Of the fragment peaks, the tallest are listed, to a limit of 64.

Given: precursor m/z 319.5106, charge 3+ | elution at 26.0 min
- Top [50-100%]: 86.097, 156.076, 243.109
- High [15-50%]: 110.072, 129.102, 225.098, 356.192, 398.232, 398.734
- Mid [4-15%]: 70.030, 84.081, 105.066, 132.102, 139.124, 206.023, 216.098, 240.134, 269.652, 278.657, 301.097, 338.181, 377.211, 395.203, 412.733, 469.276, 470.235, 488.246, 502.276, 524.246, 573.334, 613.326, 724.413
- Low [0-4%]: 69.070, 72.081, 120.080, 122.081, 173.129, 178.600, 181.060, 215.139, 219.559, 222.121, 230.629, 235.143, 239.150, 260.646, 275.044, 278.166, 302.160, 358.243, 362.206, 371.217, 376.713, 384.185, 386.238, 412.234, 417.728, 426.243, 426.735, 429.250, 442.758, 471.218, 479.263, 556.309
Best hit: SQKGSLISH [0.99]
Mods: none | Molecular formula: C40H69N13O14 | Calculated monoisotopic mass: 955.5087 Da | Precursor error: +1.3 ppm | Bond coverage: 7 of 8 | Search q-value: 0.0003
Annotated peaks: 84.081 (imm K-NH3) | 86.097 (imm L/I) | 110.072 (imm H) | 156.076 (y1+) | 178.600 (y3++) | 216.098 (b2+) | 225.098 (y2-H2O+) | 235.143 (y4++) | 243.109 (y2+) | 269.652 (y5-H2O++) | 278.657 (y5++) | 338.181 (y3-H2O+) | 356.192 (y3+) | 362.206 (y7-H2O++) | 371.217 (y7++) | 384.185 (b4-NH3+) | 386.238 (int KGSL) | 426.243 (y8-H2O++) | 426.735 (y8-NH3++) | 469.276 (y4+) | 470.235 (b5-H2O+) | 471.218 (b5-NH3+) | 488.246 (b5+) | 556.309 (y5+) | 613.326 (y6+)

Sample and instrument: Source species: Homo sapiens. The experiment did not involve protease digestion of the sample. Which instrument? orbitrap.